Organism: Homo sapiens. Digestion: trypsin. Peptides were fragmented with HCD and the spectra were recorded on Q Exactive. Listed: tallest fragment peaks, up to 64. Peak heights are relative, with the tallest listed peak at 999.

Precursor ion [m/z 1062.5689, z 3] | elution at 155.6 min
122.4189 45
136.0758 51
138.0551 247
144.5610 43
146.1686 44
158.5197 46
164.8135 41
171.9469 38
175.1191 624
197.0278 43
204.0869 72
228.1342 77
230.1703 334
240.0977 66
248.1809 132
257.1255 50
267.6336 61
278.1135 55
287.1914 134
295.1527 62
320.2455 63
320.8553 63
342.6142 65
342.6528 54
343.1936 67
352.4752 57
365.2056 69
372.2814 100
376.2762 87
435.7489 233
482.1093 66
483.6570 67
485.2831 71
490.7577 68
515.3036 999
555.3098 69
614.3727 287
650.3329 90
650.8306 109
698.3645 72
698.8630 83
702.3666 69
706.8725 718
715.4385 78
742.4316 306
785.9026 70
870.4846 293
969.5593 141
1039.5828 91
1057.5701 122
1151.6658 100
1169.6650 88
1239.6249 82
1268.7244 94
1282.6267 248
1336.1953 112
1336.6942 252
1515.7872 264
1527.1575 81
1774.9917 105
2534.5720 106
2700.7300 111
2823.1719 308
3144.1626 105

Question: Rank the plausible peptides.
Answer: (+229.16)-GIDVQQVSLVINYDLPTNRENYIHR
How sure: near certain
Other possibilities: nothing close

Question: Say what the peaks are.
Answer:
| m/z | ion |
|---|---|
| 515.3036 | b(3) |
| 706.8725 | y(11)++ |
| 175.1191 | y(1) |
| 230.1703 | cleaved tag |
| 742.4316 | b(5) |
| 870.4846 | b(6) |
| 614.3727 | b(4) |
| 1336.6942 | y(22)++ M+1 |
| 1282.6267 | y(10)-NH3 |
| 969.5593 | b(7) |
| 287.1914 | b(1) |
| 1336.1953 | y(22)++ |
| 650.8306 | y(10)++ M+1 |
| 1151.6658 | b(9)-H2O |
| 372.2814 | a(2) |
| 1268.7244 | b(10) |
| 1039.5828 | b(8)-NH3 |
| 650.3329 | y(10)++ |
| 1169.6650 | b(9) |
| 698.8630 | y(11)-NH3++ M+1 |
| 228.1342 | int. VQ |
| 698.3645 | y(11)-NH3++ |
| 702.3666 | y(5) |
| 295.1527 | y(2)-NH3 |
| 278.1135 | int. NY |
| 136.0758 | imm. Y |
| 257.1255 | int. QQ |